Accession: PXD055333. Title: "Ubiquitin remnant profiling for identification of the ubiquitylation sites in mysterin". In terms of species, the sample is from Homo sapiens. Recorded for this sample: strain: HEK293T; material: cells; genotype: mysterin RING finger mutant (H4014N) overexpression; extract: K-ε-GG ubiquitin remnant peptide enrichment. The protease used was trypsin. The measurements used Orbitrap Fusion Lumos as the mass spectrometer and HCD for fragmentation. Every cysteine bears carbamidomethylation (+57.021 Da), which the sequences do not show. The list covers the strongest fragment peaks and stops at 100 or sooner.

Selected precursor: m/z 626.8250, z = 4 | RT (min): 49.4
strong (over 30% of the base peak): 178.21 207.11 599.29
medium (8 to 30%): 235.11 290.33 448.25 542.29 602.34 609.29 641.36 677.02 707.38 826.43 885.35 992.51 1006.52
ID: SFLQPHSSNPQVVSAVSHQGK(gg)R
Confidence: 90%
Runners-up: n/a
Mods: a diglycine remnant of ubiquitin on K21 | Error: +1.1 ppm | Intensity explained: 39% | Order not shown by the fragments: S1-F2, L3-Q4, P5-Q11, S14-V16, S17-H18, Q19-R22
Peak assignments: 207.11 -> a2+; 826.43 -> y6+; 677.02 -> y18+++; 602.34 -> y4+; 1006.52 -> y18-NH3++; 641.36 -> y11++; 542.29 -> y9++; 235.11 -> b2+